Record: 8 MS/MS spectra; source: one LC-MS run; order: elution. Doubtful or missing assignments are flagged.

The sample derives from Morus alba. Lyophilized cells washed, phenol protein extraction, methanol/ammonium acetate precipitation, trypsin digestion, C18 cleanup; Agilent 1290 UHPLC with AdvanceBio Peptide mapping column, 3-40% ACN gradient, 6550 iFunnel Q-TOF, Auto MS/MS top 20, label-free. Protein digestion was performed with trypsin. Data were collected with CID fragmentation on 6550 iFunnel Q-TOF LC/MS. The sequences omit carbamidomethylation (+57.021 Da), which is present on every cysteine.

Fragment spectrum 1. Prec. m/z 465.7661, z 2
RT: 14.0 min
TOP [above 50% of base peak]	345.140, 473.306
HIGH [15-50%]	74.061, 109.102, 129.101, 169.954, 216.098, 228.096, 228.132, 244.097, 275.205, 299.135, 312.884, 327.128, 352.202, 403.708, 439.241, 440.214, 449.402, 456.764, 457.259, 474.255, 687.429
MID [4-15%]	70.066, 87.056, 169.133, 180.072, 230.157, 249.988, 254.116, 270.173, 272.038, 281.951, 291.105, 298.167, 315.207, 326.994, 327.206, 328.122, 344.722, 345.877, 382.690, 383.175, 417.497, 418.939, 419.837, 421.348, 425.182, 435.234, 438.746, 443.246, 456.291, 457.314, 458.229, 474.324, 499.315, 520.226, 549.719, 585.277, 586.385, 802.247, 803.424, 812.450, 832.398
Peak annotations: y2 +KK (275.205), y4 +PT (473.306), y5 +I (586.385), y6 +T (687.429), b2 +[Formyl]-NT (244.097), b3 +T (345.140), b4 +I (458.229), y1-H2O (129.101), y4-NH3 (456.291), b3-H2O (327.128), b4-H2O (440.214), a2 (216.098), precursor-H2O^2+ (456.764), precursor-NH3^2+ (457.259), imm(P) (70.066), imm(N) (87.056)
Match: [Formyl]-NTTIPTKK
Assignment confidence: 85%
Formula: C40H71N11O14

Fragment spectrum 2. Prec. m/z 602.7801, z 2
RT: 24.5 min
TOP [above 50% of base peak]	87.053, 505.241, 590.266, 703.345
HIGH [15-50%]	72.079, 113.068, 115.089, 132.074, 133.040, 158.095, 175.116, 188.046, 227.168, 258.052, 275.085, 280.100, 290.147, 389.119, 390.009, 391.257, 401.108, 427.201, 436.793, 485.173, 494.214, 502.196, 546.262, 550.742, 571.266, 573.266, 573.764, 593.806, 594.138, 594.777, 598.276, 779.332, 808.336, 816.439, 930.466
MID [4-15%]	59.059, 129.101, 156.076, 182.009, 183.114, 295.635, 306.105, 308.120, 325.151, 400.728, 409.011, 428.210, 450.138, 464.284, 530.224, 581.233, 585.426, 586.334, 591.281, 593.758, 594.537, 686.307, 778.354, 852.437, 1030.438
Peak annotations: y1 +R (175.116), y2 +D (290.147), y3 +H (427.201), y4 +Y (590.266), y4^2+ (295.635), y5 +L (703.345), y6 +L (816.439), y7 +N (930.466), b2 +NC (275.085), b3 +N (389.119), b4 +L (502.196), b6 +LY (778.354), b8 +HD (1030.438), y1-NH3 (158.095), b2-NH3 (258.052), b4-NH3 (485.173), b5-NH3 (598.276)
Match: NCNLLYHDR
Assignment confidence: 99%
Formula: C50H77N17O16S

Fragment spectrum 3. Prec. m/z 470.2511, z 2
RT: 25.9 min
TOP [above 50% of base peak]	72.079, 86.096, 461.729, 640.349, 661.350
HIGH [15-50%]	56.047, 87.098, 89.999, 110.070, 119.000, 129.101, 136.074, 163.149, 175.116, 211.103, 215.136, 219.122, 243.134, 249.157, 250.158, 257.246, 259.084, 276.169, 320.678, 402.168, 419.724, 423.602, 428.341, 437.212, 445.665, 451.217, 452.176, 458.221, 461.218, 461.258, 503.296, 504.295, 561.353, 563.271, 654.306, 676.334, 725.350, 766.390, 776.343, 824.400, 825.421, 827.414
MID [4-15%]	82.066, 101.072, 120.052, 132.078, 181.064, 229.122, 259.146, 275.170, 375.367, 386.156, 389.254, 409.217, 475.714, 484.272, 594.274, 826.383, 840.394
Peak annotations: y1 +R (175.116), y2 +T (276.169), y3 +L (389.254), y5 +GG (503.296), y6 +H (640.349), y6^2+ (320.678), b2 +[Formyl]-SL (229.122), b4 +AH (437.212), a4 (409.217), precursor-H2O^2+ (461.258), imm(L/I) (86.096), imm(H) (110.070)
Match: [Formyl]-SLAHGGLTR
Assignment confidence: 75%
Other contenders: S[Formyl]LAHGGLTR - 15%

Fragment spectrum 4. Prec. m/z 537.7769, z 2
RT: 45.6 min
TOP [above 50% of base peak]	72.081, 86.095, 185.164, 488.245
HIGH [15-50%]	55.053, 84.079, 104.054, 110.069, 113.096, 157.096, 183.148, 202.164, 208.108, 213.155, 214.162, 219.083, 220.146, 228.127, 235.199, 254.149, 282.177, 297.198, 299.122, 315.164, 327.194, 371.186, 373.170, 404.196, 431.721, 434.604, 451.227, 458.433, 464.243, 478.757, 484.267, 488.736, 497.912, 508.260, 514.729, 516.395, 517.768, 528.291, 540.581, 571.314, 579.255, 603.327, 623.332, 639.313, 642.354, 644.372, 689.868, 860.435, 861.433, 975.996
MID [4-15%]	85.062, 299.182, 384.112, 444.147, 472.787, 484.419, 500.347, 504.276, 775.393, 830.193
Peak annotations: no assignments
Match: no peptide assigned

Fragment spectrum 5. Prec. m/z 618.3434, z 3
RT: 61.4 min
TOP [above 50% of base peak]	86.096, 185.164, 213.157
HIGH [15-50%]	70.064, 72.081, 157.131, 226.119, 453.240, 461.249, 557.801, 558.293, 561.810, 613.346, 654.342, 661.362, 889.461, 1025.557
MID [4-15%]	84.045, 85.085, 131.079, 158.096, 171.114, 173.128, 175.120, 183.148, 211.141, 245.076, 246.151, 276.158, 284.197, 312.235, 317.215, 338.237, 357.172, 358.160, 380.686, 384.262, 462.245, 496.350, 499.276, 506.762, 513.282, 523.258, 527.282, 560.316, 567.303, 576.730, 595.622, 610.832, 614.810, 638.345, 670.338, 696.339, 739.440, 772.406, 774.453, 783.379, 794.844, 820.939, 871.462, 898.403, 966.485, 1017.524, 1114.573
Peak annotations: y1 +R (175.120), y4 +QSA (461.249), y5 +V (560.316), y6 +T (661.362), y7 +I (774.453), y8 +D (889.461), y9 +Q (1017.524), y10 +P (1114.573), y10^2+ (557.801), y11^2+ +N (614.810), y15^2+ (820.939), b2 +VI (213.157), b5 +VAI (496.350), b7 +EN (739.440), y8-H2O (871.462), y12-H2O^2+ (670.338), a2 (185.164), internal VA (171.114), internal PQ (226.119), internal IVA (284.197), internal PQDITV (654.342), imm(P) (70.064), imm(V) (72.081), imm(E-H2O) (84.045), imm(L/I) (86.096)
Match: VIVAIENPQDITVQSAR
Assignment confidence: 99%
Formula: C80H137N23O27

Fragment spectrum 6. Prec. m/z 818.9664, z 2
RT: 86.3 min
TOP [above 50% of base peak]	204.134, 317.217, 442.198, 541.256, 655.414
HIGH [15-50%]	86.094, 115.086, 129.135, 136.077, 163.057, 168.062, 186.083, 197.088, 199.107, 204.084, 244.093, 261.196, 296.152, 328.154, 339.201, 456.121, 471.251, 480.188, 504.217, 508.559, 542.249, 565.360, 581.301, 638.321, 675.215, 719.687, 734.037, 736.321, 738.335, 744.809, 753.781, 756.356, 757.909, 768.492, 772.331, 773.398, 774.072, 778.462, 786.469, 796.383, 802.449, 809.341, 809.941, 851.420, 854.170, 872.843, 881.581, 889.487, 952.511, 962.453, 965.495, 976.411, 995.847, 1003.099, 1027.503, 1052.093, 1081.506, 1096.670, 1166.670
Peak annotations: y2 +GK (204.134), y3 +I (317.217), y7 (655.414), y8 +I (768.492), y9 +I (881.581), y11 +NT (1096.670), b2 +[Formyl]-AV (199.107), b3 +E (328.154), b4 +N (442.198), b5 +V (541.256), b7 +NT (756.356), b7-H2O (738.335), b8-H2O (851.420), b9-NH3 (965.495), internal IGPA (339.201), imm(L/I) (86.094)
Match: [Formyl]-AVENVNTIIGPALIGK
Assignment confidence: 90%
Formula: C73H125N19O23

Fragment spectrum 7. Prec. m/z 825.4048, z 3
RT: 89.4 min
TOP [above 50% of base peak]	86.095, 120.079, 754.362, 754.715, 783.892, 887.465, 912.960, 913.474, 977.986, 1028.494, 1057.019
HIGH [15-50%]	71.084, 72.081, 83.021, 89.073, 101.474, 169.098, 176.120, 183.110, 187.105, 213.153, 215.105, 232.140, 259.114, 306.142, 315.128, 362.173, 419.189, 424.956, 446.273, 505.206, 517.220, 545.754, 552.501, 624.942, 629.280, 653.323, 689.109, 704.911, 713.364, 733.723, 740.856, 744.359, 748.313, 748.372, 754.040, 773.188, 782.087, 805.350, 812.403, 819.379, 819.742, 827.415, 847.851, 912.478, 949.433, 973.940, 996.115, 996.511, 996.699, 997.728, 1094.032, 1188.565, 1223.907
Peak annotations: y2 +GR (232.140), y4 +TL (446.273), y8 (812.403), y10 +AL (996.511), y15^2+ (783.892), y16^2+ +S (827.415), y18^2+ +GL (912.478), y19^2+ +M (977.986), y20^2+ +T (1028.494), y21^2+ +G (1057.019), y22^3+ +F (754.040), b2 +DV (215.105), b3 +F (362.173), b4 +G (419.189), a2 (187.105), precursor-NH3^3+ (819.742), internal FGT (306.142), imm(V) (72.081), imm(L/I) (86.095), imm(F) (120.079)
Match: DVFGTMGLSDQDIVALS[Formyl]GGHTLGR
Assignment confidence: 35%

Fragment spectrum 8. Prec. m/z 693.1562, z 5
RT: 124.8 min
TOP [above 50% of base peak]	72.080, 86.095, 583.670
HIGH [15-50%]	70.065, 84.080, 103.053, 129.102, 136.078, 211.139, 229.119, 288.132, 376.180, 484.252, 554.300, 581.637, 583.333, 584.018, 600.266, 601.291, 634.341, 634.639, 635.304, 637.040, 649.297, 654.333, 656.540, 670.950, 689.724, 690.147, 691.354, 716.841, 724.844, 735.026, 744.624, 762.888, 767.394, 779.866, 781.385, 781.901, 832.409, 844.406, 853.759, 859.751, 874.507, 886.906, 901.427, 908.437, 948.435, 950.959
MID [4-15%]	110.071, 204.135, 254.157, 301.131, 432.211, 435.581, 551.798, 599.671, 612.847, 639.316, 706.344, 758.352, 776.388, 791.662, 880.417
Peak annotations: no assignments
Match: unidentified